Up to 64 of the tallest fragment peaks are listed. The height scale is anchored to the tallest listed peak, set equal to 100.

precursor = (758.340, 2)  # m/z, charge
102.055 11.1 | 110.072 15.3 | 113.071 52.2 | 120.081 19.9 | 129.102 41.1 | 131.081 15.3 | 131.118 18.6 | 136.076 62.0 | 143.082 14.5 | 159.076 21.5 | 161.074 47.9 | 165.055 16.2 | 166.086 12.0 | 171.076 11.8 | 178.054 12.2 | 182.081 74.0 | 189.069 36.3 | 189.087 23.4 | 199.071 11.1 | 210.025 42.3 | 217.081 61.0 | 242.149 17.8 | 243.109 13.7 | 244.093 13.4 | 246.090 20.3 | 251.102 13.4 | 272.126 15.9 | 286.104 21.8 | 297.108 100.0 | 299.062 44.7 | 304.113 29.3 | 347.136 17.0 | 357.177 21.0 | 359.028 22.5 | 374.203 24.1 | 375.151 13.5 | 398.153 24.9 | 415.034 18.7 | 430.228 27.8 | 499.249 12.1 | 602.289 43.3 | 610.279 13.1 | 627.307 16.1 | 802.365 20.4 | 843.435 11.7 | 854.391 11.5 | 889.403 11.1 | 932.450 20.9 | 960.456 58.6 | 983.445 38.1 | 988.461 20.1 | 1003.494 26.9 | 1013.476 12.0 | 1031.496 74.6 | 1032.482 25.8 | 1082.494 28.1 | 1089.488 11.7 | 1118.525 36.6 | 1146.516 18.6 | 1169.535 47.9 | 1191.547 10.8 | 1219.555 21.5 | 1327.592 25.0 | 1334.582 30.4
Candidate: GMGTSVERAAASTDY, firm, 99%
Mods: none; Formula: C61H98N18O25S; Calculated monoisotopic mass: 1514.6671 Da; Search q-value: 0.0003; Taxon: Homo sapiens
Fragment matches: 182.08 -> y1, 297.11 -> y2, 398.15 -> y3, 854.39 -> y8, 983.45 -> y9, 1082.49 -> y10, 1169.54 -> y11, 1327.59 -> y13, 189.07 -> b2, 246.09 -> b3, 347.14 -> b4, 889.40 -> b9, 960.46 -> b10, 1031.50 -> b11, 1118.53 -> b12, 1219.56 -> b13, 610.28 -> b13(2+), 1334.58 -> b14, 1013.48 -> b11-H2O, 161.07 -> a2, 932.45 -> a10, 1003.49 -> a11, 131.08 -> GT-CO internal, 143.08 -> AA internal, 159.08 -> GT internal, 171.08 -> TS-H2O internal, 189.09 -> TS internal, 199.07 -> TD-H2O internal, 217.08 -> TD internal, 286.10 -> STD-H2O internal, 304.11 -> STD internal, 375.15 -> ASTD internal, 102.06 -> immonium E, 136.08 -> immonium Y

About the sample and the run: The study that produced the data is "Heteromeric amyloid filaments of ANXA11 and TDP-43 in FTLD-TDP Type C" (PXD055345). The biological source of the sample is Homo sapiens. Recorded for this sample: material: prefrontal cortex, sarkosyl-insoluble filament extract; clinical group: FTLD-TDP type C; extract: sarkosyl-insoluble, chymotrypsin digest; fraction: 1. The peptides result from digestion with chymotrypsin. Instrument used: Q Exactive Plus. Fragmentation used: HCD.